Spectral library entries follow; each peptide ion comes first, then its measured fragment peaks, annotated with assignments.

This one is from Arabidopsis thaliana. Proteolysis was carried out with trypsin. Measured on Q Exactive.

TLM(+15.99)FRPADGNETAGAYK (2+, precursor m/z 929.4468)
(438.257,6)  (509.280,3) [y5]  (601.349,2) [b5-CH4SO]  (610.326,3) [y6]  (624.793,2) [b11++]
(643.310,1)  (657.309,2)  (666.316,4) [b12-H2O++]  (675.319,3) [b12++]  (678.832,1)
(693.336,1)  (701.829,3) [b13-H2O++]  (711.346,1)  (720.844,1)  (730.839,2) [b14-NH3++]
(739.352,5) [b14++]  (742.864,1)  (748.363,1)  (761.379,2)  (765.867,1) [b15-H2O++]
(774.872,2) [b15++]  (822.380,1) [y15++]  (847.399,2) [b16-H2O++]  (862.411,1)  (865.923,6)
(875.434,4)  (884.465,9) [b8-CH4SO]  (888.443,6)  (897.449,100) [precursor-CH4SO++]  (907.439,2)
(910.431,10) [y9]  (920.952,11) [precursor-NH3++]  (948.466,9) [b8]  (1055.528,2) [b10-CH4SO]  (1118.522,2)
(1156.582,1)  (1184.573,4) [b11-CH4SO]  (1193.549,9) [y12]  (1220.593,1)  (1248.572,6) [b11]
(1257.623,1)  (1262.609,2)  (1285.632,3) [b12-CH4SO]  (1328.665,3)  (1331.640,3) [y13-H2O]
(1349.627,4) [b12]  (1356.663,7) [b13-CH4SO]  (1375.684,2)  (1392.664,3) [a13]  (1402.689,3)
(1413.693,6) [b14-CH4SO]  (1420.663,7) [b13]  (1456.719,9)  (1477.681,5) [b14]  (1484.723,17) [b15-CH4SO]
(1504.738,2)  (1520.718,7) [a15]  (1548.723,22) [b15]  (1619.791,5)  (1633.772,3)
(1647.787,8) [b16-CH4SO]  (1665.806,3)  (1711.804,8) [b16]  (1730.819,4)
Chance of being right: 99%